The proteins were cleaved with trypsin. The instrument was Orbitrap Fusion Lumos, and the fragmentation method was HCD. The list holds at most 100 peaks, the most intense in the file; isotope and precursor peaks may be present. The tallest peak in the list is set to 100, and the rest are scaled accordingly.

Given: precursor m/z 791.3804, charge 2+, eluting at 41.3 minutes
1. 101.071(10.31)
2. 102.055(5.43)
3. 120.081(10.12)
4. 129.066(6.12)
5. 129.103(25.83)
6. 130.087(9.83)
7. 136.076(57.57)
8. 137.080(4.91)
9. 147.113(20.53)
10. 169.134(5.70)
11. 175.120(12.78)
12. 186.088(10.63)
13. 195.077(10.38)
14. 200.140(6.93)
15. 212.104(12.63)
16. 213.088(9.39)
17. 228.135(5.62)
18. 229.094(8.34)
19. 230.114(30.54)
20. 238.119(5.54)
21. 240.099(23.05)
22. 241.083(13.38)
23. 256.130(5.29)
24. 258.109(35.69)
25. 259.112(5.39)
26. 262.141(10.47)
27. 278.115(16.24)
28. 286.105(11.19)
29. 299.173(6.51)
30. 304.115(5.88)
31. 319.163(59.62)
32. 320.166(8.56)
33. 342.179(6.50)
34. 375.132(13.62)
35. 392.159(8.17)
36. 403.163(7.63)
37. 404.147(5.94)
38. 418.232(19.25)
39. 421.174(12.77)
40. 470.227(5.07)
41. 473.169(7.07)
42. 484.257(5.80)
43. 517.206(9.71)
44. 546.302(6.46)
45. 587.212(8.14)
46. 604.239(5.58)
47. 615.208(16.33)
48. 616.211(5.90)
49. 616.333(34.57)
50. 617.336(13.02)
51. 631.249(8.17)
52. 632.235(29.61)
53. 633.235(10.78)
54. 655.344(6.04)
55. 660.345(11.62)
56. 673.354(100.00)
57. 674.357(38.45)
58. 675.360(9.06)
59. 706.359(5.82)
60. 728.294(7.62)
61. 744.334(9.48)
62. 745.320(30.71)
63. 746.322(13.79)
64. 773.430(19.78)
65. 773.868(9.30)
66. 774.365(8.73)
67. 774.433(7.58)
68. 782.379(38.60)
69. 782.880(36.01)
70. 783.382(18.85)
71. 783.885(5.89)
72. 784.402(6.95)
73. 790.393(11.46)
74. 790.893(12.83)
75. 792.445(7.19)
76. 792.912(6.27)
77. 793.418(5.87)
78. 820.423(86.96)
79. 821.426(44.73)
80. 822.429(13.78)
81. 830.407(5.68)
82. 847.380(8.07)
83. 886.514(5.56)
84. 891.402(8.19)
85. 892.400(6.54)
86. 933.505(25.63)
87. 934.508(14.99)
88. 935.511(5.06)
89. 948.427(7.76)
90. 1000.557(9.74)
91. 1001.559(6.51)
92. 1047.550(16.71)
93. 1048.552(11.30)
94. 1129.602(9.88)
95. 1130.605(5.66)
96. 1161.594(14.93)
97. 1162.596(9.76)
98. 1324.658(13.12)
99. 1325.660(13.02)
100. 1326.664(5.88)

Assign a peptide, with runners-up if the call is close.
1. QEYNNLFGPTVGDK: 99%

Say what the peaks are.
y7 = 673.354, y8 = 820.423, y3 = 319.163, immonium Y = 136.076, y8 M+1 = 821.426, precursor-H2O 2+ = 782.379, y7 M+1 = 674.357, precursor-H2O 2+ M+1 = 782.880, b2 = 258.109, y6 = 616.333, b6-NH3 = 745.320, a2 = 230.114, b5-NH3 = 632.235, y1-H2O = 129.103, y9 = 933.505, b2-H2O = 240.099, y1 = 147.113, y4 = 418.232, precursor-H2O 2+ M+2 = 783.382, y10 = 1047.550, YN internal = 278.115, y9 M+1 = 934.508, y11 = 1161.594, b6-NH3 M+1 = 746.322, y8 M+2 = 822.429, b2-NH3 = 241.083, y12 = 1324.658, y6 M+1 = 617.336, y12 M+1 = 1325.660, b3 = 421.174, y10 M+1 = 1048.552, b5-NH3 M+1 = 633.235, y2 = 262.141, a1 = 101.071, immonium F = 120.081, y1-NH3 = 130.087, y11 M+1 = 1162.596, b4-H2O = 517.206, b6-H2O = 744.334, y7 M+2 = 675.360, y3 M+1 = 320.166, NN internal = 229.094, b7-H2O = 891.402, YNN internal = 392.159, b5-H2O = 631.249, b8-H2O = 948.427, b3-H2O = 403.163, NL-CO internal = 200.140, b7-H2O M+1 = 892.400, NNL internal = 342.179, y7-H2O = 655.344, b3-NH3 = 404.147, precursor-H2O 2+ M+3 = 783.885, y12 M+2 = 1326.664, NL internal = 228.135, GPT-H2O internal = 238.119, immonium E = 102.055, b2 M+1 = 259.112, GPT internal = 256.130, PTVGD internal = 470.227, y9 M+2 = 935.511, immonium Y M+1 = 137.080

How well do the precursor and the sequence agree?
From the calculated m/z, 791.3808, an error of -0.5 ppm follows.

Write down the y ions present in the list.
y1, y2, y3, y4, y6, y7, y8, y9, y10, y11 and y12.

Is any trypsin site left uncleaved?
No, none.